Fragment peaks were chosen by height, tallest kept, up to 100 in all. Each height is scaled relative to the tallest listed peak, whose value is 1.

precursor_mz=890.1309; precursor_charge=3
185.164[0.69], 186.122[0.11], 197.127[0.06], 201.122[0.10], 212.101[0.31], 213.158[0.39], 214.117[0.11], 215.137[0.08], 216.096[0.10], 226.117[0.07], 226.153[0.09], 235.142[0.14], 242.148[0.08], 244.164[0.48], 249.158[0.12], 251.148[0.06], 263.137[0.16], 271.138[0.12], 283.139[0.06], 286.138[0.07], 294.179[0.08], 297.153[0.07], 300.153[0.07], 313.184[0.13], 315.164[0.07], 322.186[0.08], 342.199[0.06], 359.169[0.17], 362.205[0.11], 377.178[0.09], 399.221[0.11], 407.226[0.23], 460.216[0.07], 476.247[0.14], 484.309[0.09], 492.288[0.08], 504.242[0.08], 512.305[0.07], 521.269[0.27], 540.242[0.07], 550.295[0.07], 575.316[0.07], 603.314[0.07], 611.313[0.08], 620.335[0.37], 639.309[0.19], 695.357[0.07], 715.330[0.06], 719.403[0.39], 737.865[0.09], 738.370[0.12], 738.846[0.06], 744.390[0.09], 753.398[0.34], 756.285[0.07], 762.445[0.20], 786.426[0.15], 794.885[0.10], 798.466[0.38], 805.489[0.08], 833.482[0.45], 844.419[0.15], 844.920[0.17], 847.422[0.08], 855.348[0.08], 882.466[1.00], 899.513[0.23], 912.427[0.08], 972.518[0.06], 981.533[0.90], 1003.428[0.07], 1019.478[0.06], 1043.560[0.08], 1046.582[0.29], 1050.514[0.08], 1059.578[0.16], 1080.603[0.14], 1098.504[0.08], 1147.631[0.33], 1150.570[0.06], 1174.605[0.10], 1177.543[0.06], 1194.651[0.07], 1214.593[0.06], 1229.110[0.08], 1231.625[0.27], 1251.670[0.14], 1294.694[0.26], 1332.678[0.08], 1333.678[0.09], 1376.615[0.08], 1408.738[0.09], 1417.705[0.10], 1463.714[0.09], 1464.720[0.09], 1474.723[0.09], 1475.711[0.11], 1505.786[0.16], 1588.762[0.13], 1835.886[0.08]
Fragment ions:
ion	m/z
y7	882.466
y8	981.533
a2	185.164
y2	244.164
b8	833.482
b2	213.158
y6	719.403
y5	620.335
y4	521.269
b12	1231.625
y3	407.226
b7	762.445
b16^2 iso1	844.920
b10	1059.578
int VY	263.137
b16^2	844.419
int NVVY	476.247
y11	1251.670
int VY-CO	235.142
y9	1080.603
int NVV	313.184
b15	1588.762
b14^2 iso1	738.370
int GNV	271.138
int NV	214.117
b4	399.221
int VVY	362.205
int NV-CO	186.122
b15^2	794.885
b13	1417.705
b11	1174.605
y2-H2O	226.153
b14^2	737.865
b14	1474.723
int VNY	377.178
a5	484.309
y4-NH3	504.242
a8	805.489
y16	1835.886
int LHA	322.186
int EGI	300.153
y10	1194.651
y5-NH3	603.314
b5	512.305
int VEG	286.138
int LH	251.148
b3	342.199
b12-NH3	1214.593
Ranking:
  LVEGILHAPEN(+0.98)GWGNVVYVVNYPK: 98%
Molecular formula: C125H186N30O35
Theoretical neutral mass: 2667.3697 Da
Mass error: +0.4 ppm
Intensity explained: 61%
From protein: TAR DNA-binding protein 43 (TARDBP, A0A671WC67)
Location: 57-80
Species: Sparus aurata
Measured neutral mass: 2667.371 Da
Residues the ladder does not order: L1-V2, L6-H7, P9-E10, P23-K24

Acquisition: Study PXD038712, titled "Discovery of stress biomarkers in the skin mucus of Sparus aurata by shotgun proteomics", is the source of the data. The specimen is from Sparus aurata. Experimental condition: material: skin mucus; treatment: hypoxia. The proteins had been digested by trypsin. Run on Q Exactive.